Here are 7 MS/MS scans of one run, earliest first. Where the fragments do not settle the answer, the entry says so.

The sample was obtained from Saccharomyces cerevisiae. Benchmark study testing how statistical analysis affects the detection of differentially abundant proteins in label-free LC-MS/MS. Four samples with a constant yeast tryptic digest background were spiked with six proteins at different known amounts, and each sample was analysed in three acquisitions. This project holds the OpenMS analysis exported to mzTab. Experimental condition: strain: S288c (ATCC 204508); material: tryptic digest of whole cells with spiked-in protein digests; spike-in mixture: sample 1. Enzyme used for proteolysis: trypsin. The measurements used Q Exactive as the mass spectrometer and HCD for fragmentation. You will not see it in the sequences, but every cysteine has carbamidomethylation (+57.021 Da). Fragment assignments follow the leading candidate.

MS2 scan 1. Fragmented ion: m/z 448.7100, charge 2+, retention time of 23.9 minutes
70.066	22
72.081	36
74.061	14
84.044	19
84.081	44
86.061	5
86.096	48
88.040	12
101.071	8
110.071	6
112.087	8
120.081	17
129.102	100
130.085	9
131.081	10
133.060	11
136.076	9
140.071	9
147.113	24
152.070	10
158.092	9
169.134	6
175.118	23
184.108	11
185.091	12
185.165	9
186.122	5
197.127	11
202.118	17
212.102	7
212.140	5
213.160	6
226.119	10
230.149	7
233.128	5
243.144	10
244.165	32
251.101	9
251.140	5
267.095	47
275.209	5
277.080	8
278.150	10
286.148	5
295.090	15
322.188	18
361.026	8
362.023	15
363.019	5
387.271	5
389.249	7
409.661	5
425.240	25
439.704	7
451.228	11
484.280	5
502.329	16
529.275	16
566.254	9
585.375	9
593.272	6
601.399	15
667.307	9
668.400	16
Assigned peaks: 175.118 -> y1 +R, 322.188 -> y2 +F, 451.228 -> y3 +E, 566.254 -> y4 +D, 667.307 -> y5 +T, 158.092 -> y1-NH3, 212.102 -> b2-H2O, 101.071 -> a1, 202.118 -> a2, 439.704 -> prec-H2O++, 74.061 -> immonium T, 84.044 -> immonium E-H2O, 88.040 -> immonium D, 112.087 -> immonium R-NH3, 120.081 -> immonium F
Suggested sequence: QTTDEFR (fairly confident, 90%)
Modifications: none
Chemical formula: C37H57N11O15
Precursor error: +2.1 ppm
Explained intensity: 20%
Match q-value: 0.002
Precursor neutral mass: 895.405 Da

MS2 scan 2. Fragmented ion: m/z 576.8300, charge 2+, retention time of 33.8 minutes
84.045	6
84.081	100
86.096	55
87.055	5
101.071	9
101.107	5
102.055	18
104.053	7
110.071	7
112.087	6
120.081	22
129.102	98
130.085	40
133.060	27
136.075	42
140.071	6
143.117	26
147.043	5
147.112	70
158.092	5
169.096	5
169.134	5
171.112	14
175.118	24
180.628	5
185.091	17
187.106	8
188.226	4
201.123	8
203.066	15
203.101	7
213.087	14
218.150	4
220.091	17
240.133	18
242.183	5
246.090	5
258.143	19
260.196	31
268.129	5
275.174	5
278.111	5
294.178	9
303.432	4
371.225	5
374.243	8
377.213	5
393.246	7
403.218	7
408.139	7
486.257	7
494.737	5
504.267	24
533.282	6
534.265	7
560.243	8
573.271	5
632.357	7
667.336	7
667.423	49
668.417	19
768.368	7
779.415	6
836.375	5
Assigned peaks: 147.112 -> y1 +K, 275.174 -> y2 +Q, 374.243 -> y3 +V, 667.423 -> y6 +PPV, 258.143 -> b2 +KE, 486.257 -> b4 +EV, 779.415 -> b7 +PPV, 129.102 -> y1-H2O, 130.085 -> y1-NH3, 504.267 -> y9-NH3++, 240.133 -> b2-H2O, 101.107 -> a1, 84.045 -> immonium E-H2O, 84.081 -> immonium K-NH3, 101.071 -> immonium Q, 102.055 -> immonium E
Suggested sequence: KEEVPPVVQK (fairly confident, 90%)
Modifications: none
Chemical formula: C52H89N13O16
Precursor error: -8.3 ppm
Explained intensity: 47%
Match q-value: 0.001
Precursor neutral mass: 1151.645 Da

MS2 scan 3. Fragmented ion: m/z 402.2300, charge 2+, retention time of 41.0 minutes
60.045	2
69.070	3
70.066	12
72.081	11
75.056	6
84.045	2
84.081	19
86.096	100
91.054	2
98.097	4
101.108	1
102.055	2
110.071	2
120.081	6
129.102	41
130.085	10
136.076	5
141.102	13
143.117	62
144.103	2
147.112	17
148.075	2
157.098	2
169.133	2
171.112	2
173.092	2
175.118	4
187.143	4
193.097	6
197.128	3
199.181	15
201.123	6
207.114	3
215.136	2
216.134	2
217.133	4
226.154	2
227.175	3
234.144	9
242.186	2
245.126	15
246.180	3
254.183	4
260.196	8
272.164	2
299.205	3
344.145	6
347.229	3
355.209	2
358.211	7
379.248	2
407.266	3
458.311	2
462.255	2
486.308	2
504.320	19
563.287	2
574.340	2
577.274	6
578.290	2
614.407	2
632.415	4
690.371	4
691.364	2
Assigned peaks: 147.112 -> y1 +K, 234.144 -> y2 +S, 347.229 -> y3 +I, 462.255 -> y4 +D, 690.371 -> y6 +LD, 227.175 -> b2 +IL, 129.102 -> y1-H2O, 130.085 -> y1-NH3, 216.134 -> y2-H2O, 199.181 -> a2, 344.145 -> LDD internal, 60.045 -> immonium S, 84.081 -> immonium K-NH3, 86.096 -> immonium L/I, 101.108 -> immonium K
Suggested sequence: ILDDISK (confident, 98%)
Modifications: none
Chemical formula: C35H62N8O13
Precursor error: +2.3 ppm
Explained intensity: 47%
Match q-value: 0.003
Precursor neutral mass: 802.445 Da

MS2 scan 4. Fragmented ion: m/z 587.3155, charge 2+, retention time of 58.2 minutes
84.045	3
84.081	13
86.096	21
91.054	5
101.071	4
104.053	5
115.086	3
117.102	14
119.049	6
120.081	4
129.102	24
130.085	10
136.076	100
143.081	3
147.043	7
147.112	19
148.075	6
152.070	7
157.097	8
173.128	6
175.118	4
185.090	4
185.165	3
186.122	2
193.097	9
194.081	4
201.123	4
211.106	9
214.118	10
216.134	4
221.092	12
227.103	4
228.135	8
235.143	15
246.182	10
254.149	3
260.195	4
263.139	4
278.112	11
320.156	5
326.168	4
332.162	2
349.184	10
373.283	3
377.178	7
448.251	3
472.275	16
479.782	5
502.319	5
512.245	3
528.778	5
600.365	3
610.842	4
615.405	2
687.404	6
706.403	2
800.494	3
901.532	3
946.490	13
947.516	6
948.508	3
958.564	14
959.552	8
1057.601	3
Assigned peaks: 147.112 -> y1 +K, 260.195 -> y2 +L, 373.283 -> y3 +I, 502.319 -> y4 +E, 615.405 -> y5 +I, 946.490 -> y8 +GNC, 228.135 -> b2 +VQ, 129.102 -> y1-H2O, 130.085 -> y1-NH3, 528.778 -> y9-H2O++, 211.106 -> b2-NH3, 84.045 -> immonium E-H2O, 84.081 -> immonium K-NH3, 86.096 -> immonium L/I, 101.071 -> immonium Q
Suggested sequence: VQGNCIEILK (confident, 99%)
Modifications: only the fixed ones
Chemical formula: C50H88N14O16S
Precursor error: -5.0 ppm
Explained intensity: 27%
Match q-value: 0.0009
Precursor neutral mass: 1172.616 Da

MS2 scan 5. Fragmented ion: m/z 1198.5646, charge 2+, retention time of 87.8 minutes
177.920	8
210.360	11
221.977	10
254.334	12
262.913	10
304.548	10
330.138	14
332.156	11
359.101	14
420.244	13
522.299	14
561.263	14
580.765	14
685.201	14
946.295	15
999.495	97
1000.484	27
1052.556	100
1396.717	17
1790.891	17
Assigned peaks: 420.244 -> y4, 1052.556 -> y10, 1396.717 -> y13 +ACL, 330.138 -> GSNA internal
Suggested sequence: IGSNAYCFSACLPAYTVTSVSK (tentative, 60%)
Precursor neutral mass: 2395.115 Da

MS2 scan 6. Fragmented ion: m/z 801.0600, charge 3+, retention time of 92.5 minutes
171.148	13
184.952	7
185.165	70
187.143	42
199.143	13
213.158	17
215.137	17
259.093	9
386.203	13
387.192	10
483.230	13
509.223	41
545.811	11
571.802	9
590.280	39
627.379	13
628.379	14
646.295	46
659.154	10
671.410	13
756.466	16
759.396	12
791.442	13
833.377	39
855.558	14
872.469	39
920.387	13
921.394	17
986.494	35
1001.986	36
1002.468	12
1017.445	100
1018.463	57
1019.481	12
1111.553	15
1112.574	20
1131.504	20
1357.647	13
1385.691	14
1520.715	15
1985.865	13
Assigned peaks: 590.280 -> y5, 833.377 -> y7 +NE, 920.387 -> y8 +S, 1017.445 -> y9 +P, 509.223 -> y9++, 1131.504 -> y10 +N, 1357.647 -> y12 +IL, 1520.715 -> y13 +Y, 1001.986 -> y17++, 213.158 -> b2 +VI, 386.203 -> y3-H2O, 387.192 -> y3-NH3, 185.165 -> a2, 483.230 -> PTFH internal, 646.295 -> PTFHY internal
Suggested sequence: VIWPTFHYILNPSNEGEQEK (fairly confident, 90%)
Modifications: none
Chemical formula: C111H161N27O33
Precursor error: -7.0 ppm
Explained intensity: 51%
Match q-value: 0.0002
Precursor neutral mass: 2400.158 Da

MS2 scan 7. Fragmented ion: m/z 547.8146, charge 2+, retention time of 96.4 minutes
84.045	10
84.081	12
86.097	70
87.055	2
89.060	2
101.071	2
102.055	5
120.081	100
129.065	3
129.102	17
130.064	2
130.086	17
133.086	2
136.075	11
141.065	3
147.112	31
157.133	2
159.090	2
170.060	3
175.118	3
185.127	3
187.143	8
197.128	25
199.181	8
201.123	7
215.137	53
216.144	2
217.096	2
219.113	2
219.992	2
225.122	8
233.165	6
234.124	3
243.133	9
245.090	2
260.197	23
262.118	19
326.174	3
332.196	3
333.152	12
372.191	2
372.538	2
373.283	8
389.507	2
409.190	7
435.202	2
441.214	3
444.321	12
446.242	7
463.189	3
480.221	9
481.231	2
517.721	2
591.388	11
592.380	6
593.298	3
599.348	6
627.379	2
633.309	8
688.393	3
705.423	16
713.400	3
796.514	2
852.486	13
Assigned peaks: 147.112 -> y1 +K, 260.197 -> y2 +I, 373.283 -> y3 +I, 444.321 -> y4 +A, 591.388 -> y5 +F, 705.423 -> y6 +N, 852.486 -> y7 +F, 243.133 -> b2 +EL, 129.102 -> y1-H2O, 130.086 -> y1-NH3, 688.393 -> y6-NH3, 225.122 -> b2-H2O, 372.191 -> b3-H2O, 633.309 -> b5-H2O, 102.055 -> a1, 215.137 -> a2, 157.133 -> AI-CO internal, 185.127 -> AI internal, 219.113 -> FA internal, 234.124 -> FN-CO internal, 262.118 -> FN internal, 332.196 -> FAI internal, 333.152 -> NFA internal, 409.190 -> FNF internal, 446.242 -> NFAI internal, 480.221 -> FNFA internal, 84.045 -> immonium E-H2O, 84.081 -> immonium K-NH3, 86.097 -> immonium L/I, 87.055 -> immonium N, 120.081 -> immonium F
Suggested sequence: ELFNFAIIK (confident, 99%)
Modifications: none
Chemical formula: C54H83N11O13
Precursor error: -2.3 ppm
Explained intensity: 79%
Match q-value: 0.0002
Precursor neutral mass: 1093.615 Da